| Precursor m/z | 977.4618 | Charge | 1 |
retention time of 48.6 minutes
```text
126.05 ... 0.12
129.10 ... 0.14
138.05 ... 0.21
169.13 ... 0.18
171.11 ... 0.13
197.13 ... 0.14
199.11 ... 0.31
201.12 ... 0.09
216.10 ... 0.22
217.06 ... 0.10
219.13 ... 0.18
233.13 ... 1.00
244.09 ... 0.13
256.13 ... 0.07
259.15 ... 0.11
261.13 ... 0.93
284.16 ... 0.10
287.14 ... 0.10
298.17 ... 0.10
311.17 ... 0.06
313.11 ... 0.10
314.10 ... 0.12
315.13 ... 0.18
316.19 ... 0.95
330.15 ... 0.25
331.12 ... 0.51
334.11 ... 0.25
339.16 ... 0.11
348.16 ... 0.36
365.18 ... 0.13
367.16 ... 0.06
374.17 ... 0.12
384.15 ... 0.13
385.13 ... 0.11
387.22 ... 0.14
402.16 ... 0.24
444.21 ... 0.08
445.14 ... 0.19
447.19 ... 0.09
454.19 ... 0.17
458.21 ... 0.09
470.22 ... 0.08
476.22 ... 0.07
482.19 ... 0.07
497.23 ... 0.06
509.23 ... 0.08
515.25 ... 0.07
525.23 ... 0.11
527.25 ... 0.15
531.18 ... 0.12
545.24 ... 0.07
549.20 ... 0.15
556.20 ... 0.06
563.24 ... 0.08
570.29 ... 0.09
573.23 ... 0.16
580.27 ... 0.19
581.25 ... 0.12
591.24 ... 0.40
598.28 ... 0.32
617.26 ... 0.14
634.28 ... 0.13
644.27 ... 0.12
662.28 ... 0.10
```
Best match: M(+15.99)LSQDAPTV
Estimated confidence: secure
Mods: oxidation on M1 | Share of listed intensity explained: 57% | Cleavages seen: 6 of 8 | Precursor neutral mass: 976.455 Da | Order not fixed by the main ion series: M1-L2, T8-V9
Matched peaks: {"b2-CH4SO": 197.13, "y2-H2O": 201.12, "y2": 219.13, "a2": 233.13, "b2": 261.13, "b3-CH4SO": 284.16, "y3-H2O": 298.17, "internal-SQD-H2O": 313.11, "internal-QDA": 315.13, "y3": 316.19, "internal-SQD": 331.12, "b3": 348.16, "y4": 387.22, "internal-SQDA": 402.16, "internal-LSQD": 444.21, "b4-H2O": 458.21, "b4": 476.22, "b5-CH4SO": 527.25, "a5": 563.24, "b5-H2O": 573.23, "b5": 591.24, "b6-CH4SO": 598.28, "a6": 634.28, "b6-H2O": 644.27, "b6": 662.28}

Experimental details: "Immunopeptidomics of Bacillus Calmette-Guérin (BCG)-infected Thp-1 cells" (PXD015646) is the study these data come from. Sample details: organism: Homo sapiens infected with Mycobacterium bovis BCG; strain: THP-1; material: macrophage-like cells (PMA-differentiated); treatment: infection with BCG-GFP; extract: HLA class I-bound peptides (W6/32 immunoprecipitation); fraction: pooled even HPLC fractions. Data were acquired on peptides that had not been treated with a protease. The instrument used was Orbitrap Fusion Lumos.